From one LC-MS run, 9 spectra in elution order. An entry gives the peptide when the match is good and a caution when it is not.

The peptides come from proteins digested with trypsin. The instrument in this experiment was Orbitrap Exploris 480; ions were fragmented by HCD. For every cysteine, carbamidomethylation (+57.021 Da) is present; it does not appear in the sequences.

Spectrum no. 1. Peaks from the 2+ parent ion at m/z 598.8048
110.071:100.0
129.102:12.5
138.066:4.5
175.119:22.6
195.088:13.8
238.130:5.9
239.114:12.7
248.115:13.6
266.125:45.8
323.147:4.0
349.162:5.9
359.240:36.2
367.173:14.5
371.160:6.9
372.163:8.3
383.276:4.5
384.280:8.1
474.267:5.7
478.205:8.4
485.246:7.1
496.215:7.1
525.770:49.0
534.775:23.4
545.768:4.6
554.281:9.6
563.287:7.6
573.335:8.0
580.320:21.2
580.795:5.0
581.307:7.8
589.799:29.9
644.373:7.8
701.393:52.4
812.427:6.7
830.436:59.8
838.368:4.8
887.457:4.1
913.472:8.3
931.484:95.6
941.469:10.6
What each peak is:
110.071,Imm-H
931.484,y(9)
830.436,y(8)
701.393,y(7)
525.770,y(10)-H2O++
266.125,b(3)
359.240,y(3)
589.799,p-H2O++
534.775,y(10)++
175.119,y(1)
367.173,b(4)
195.088,internal GH
248.115,b(3)-H2O
239.114,internal HT
554.281,y(11)-H2O++
478.205,b(5)-H2O
913.472,y(9)-H2O
573.335,y(5)
644.373,y(6)
563.287,y(11)++
496.215,b(5)
812.427,y(8)-H2O
349.162,b(4)-H2O
238.130,a(3)
474.267,y(4)
838.368,b(9)
Assignment: AGHTEGAVDLAR (confident)

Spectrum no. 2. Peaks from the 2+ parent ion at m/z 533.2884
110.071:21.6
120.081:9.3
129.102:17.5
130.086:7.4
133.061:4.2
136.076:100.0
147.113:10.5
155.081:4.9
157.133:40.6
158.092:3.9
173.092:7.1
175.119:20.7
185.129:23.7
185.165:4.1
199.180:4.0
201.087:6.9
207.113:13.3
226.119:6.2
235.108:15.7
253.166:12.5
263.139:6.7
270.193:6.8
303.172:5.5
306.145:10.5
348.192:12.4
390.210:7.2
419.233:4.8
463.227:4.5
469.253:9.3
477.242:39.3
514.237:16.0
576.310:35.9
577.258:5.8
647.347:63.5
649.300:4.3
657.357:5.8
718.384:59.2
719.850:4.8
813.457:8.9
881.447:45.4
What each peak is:
136.076,Imm-Y
647.347,y(7)
718.384,y(8)
881.447,y(9)
157.133,a(2)
477.242,y(5)
576.310,y(6)
185.129,b(2)
175.119,y(1)
235.108,internal YA
207.113,internal YA-CO
348.192,b(3)
306.145,internal YAA
390.210,y(4)
419.233,b(4)
158.092,y(1)-NH3
Assignment: ALYAAVSSGAR (confident)

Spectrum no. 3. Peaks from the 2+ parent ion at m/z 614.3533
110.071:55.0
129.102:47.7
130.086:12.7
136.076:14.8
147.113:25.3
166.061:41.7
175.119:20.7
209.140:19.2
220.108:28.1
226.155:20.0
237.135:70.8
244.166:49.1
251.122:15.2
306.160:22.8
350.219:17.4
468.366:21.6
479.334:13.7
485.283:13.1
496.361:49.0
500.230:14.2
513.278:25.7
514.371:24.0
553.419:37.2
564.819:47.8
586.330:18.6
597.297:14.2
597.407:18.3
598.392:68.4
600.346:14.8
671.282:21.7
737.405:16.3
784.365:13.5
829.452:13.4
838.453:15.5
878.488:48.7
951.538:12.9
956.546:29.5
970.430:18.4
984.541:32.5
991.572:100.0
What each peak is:
991.572,y(8)
237.135,b(2)
110.071,Imm-H
244.166,y(2)
878.488,y(7)
564.819,y(9)++
129.102,y(1)-H2O
984.541,b(8)
956.546,a(8)
513.278,b(4)
147.113,y(1)
226.155,y(2)-H2O
209.140,a(2)
350.219,b(3)
136.076,Imm-Y
485.283,a(4)
130.086,y(1)-NH3
Assignment: VHLYRPFAPK (confident)

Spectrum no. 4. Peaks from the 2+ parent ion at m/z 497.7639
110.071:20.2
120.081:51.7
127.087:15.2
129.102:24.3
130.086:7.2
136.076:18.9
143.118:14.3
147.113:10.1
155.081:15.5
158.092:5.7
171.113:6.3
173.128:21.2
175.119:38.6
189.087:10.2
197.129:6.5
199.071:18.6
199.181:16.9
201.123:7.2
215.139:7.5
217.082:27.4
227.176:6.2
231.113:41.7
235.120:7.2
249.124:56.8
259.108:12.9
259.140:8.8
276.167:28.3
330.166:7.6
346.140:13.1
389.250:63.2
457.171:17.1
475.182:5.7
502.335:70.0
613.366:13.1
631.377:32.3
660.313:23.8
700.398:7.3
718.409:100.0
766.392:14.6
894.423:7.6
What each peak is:
718.409,y(6)
502.335,y(4)
389.250,y(3)
249.124,a(2)
120.081,Imm-F
175.119,y(1)
631.377,y(5)
276.167,y(2)
217.082,internal SE
199.071,internal SE-H2O
199.181,internal IL-CO
346.140,b(3)-H2O
613.366,y(5)-H2O
259.108,b(2)-H2O
189.087,internal SE-CO
259.140,y(2)-NH3
330.166,internal SEI
215.139,internal LT
700.398,y(6)-H2O
197.129,internal LT-H2O
227.176,internal IL
158.092,y(1)-NH3
475.182,b(4)-H2O
Assignment: EFSEILTR (confident)

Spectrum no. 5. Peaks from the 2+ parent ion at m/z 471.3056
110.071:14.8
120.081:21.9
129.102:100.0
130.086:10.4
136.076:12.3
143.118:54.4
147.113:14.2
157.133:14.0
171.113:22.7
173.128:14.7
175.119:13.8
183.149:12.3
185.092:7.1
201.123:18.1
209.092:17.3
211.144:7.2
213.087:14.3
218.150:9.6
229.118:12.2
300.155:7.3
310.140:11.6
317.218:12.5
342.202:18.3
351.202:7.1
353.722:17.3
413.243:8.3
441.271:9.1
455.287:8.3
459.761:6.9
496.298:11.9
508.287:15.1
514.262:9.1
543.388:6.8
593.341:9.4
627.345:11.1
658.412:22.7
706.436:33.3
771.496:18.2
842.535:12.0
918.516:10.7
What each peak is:
129.102,y(1)-H2O
143.118,a(2)
171.113,b(2)
658.412,y(6)
342.202,internal IDI
771.496,y(7)
201.123,y(2)-NH3
147.113,y(1)
317.218,y(3)
842.535,y(8)
130.086,y(1)-NH3
218.150,y(2)
441.271,internal DIIV
455.287,internal IDII
300.155,internal AID
543.388,y(5)
Assignment: VAIDIIVAK (confident)

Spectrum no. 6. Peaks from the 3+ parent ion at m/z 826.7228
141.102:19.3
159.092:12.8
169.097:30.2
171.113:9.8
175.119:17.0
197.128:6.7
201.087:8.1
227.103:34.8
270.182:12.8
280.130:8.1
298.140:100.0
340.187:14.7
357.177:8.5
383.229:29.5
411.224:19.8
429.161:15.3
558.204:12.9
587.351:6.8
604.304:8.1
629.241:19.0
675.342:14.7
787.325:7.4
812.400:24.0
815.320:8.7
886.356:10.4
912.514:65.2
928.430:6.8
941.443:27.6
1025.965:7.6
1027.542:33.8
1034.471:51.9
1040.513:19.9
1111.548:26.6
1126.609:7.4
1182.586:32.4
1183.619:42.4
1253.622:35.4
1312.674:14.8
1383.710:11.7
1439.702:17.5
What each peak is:
298.140,b(3)
1034.471,y(19)++
1253.622,y(12)
227.103,internal PE
1182.586,y(11)
169.097,b(2)
383.229,a(4)
941.443,y(8)
1111.548,y(10)
812.400,y(7)
1040.513,y(9)
411.224,b(4)
141.102,a(2)
629.241,internal PDTDEA
1439.702,y(13)
175.119,y(1)
429.161,internal PDTD
340.187,internal PEI
675.342,y(6)
558.204,internal PDTDE
159.092,Imm-W
171.113,internal AV
604.304,y(5)
201.087,internal EA
280.130,b(3)-H2O
1025.965,y(19)-NH3++
928.430,y(17)++
Assignment: APEIPDTDEAWAAAVEHANSIDR (confident)

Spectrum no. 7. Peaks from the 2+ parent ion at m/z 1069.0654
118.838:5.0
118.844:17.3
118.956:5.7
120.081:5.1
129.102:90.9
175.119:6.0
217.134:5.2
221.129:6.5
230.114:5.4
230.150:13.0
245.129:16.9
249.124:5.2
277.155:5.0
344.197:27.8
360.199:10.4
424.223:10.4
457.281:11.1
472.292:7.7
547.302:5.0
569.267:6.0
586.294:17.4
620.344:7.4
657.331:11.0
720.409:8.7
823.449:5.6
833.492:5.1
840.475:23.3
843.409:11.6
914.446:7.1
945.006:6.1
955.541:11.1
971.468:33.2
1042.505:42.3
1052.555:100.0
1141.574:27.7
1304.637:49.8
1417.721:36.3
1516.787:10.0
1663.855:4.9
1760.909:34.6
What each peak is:
1304.637,y(12)
1042.505,y(10)
1417.721,y(13)
1760.909,y(16)
971.468,y(9)
344.197,internal PFV
1141.574,y(11)
586.294,y(5)
245.129,internal PF
230.150,internal TK
843.409,y(7)
457.281,internal PFVI
657.331,y(6)
360.199,y(3)
1516.787,y(14)
720.409,b(6)
472.292,internal KPFV
620.344,internal PFVIY
914.446,y(8)
221.129,a(2)
945.006,y(17)++
569.267,y(5)-NH3
175.119,y(1)
249.124,b(2)
217.134,internal PF-CO
120.081,Imm-F
833.492,b(7)
277.155,internal IY
1663.855,y(15)
Assignment: FTKPFVIYVAGAWAPEGQR (confident)

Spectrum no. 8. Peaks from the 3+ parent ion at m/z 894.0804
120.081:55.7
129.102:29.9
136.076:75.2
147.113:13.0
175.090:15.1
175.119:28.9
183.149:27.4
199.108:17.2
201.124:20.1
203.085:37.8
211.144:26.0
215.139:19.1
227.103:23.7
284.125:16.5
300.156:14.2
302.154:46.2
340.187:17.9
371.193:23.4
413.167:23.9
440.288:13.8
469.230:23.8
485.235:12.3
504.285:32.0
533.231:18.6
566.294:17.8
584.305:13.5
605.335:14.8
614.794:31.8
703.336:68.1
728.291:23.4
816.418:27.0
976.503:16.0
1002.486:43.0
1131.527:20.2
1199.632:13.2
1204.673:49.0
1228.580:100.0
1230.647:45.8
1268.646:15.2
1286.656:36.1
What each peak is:
1228.580,y(11)
136.076,Imm-Y
703.336,y(6)
120.081,Imm-F
302.154,b(3)
1002.486,y(9)
203.085,b(2)
614.794,y(11)++
175.119,y(1)
183.149,internal LP-CO
816.418,y(7)
211.144,internal LP
413.167,internal PEGE
227.103,internal PE
1131.527,y(10)
533.231,y(4)
199.108,internal PE-CO
284.125,internal GPE
175.090,a(2)
300.156,internal GEI
Assignment: AMVLPMTGPEDFYPEGEIGIENDR (probable)

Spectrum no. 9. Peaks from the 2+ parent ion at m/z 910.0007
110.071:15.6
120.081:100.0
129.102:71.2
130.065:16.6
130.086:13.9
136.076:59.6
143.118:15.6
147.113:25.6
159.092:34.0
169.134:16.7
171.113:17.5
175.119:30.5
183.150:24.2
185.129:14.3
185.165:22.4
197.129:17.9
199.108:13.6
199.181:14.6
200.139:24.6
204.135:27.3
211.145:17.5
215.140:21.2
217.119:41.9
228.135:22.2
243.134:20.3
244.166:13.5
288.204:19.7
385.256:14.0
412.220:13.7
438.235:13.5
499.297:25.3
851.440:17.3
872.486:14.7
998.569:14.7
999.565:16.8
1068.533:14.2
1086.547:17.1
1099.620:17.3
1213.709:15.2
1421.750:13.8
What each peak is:
120.081,Imm-F
175.119,y(1)
200.139,a(2)
228.135,b(2)
1421.750,y(12)
438.235,b(5)-NH3
Assignment: QVGIGAVIFQELFNQR (possible)